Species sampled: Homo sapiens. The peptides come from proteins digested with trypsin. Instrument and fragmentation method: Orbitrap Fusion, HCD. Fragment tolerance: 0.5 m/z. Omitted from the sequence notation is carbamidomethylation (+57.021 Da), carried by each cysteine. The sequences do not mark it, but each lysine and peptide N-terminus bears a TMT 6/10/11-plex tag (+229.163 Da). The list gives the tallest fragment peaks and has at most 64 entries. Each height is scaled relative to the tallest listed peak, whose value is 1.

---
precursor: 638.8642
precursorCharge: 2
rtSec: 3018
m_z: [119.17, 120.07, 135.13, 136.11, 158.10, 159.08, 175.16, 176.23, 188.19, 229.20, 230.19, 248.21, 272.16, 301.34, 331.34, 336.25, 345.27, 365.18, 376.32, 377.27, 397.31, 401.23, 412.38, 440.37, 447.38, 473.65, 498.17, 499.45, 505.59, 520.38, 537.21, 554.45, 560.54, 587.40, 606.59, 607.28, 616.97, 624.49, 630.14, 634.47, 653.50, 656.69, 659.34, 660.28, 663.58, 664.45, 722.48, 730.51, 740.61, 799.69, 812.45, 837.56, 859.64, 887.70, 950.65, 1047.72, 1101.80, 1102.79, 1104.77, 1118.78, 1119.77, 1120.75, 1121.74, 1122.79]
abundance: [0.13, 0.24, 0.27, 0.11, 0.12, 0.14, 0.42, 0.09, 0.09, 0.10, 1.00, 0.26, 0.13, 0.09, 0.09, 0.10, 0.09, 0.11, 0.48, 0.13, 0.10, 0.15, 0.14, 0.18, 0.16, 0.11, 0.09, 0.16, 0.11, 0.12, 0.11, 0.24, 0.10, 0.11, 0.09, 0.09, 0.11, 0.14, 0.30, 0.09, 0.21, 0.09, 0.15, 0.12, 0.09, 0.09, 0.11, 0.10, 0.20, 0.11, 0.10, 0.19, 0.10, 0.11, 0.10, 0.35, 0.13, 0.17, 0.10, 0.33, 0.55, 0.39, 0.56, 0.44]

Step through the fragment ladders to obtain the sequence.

The neutral mass calculated from the precursor m/z 638.8642 and charge 2+ is 1275.714 Da.

y ladder, read from the C-terminal end, beginning with water plus a proton (19.018):
y1 175.16: +156.14 = R
y 624.49: +449.33 = a gap (residues unknown)
y 837.56: +213.07 = a mass that would fit G + R, or N + V
y 950.65: +113.09 = L/I
Going from the last y ion to the whole peptide (MH+): 326.07 = P with the terminal +229.16

The b ladder begins at 1.007 (a proton) and is read from the N-terminus:
b2 440.37: +439.36 = a mass that would fit L/I + P, after taking off the terminal +229.16
b3 554.45: +114.08 = N
b4 653.50: +99.05 = V
b5 740.61: +87.11 = S
b6 887.70: +147.09 = F
b8 1102.79: +215.09 = a mass that would fit N + T, or Q + S
What remains between the final b ion and the whole peptide (MH+, less water)? 155.92 = R

What the steps support is PLNVSF[215.09 Da]R; they leave the rest open. I and L are not distinguished.

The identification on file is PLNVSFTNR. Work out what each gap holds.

TN accounts for the 215.09 gap (calc. 215.091).
Calculated mass 1275.714 Da; observed 1275.714 Da.

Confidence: firm
Fragment annotation:
175.16 y1
624.49 y5
837.56 y7
950.65 y8
440.37 b2
554.45 b3
653.50 b4
740.61 b5
887.70 b6
1102.79 b8
520.38 y4-NH3
722.48 b5-H2O
412.38 a2
859.64 a6
630.14 parent-H2O(2+)
120.07 imm. F